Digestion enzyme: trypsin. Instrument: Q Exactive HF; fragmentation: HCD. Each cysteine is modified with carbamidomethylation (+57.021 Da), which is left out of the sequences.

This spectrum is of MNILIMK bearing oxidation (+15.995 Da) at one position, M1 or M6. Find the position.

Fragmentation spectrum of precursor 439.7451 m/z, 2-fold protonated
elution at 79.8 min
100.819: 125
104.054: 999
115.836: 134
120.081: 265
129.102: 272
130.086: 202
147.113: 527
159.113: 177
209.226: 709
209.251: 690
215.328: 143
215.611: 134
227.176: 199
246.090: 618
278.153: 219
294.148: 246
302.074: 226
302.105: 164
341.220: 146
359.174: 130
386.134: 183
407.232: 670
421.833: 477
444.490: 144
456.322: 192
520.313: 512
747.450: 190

A fit to b2 at 246.090, y3 at 407.232 and y4 at 520.313 is obtained with M6 and not with M1. The peptide is MNILIM(ox)K, with the modification on M6.

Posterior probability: 0.99
What each peak is:
immonium M 104.054
y3 407.232
b2 246.090
y1 147.113
y4 520.313
y1-18 129.102
y2 294.148
y1-17 130.086
int(IL) 227.176
y6 747.450
int(NIL) 341.220
b3 359.174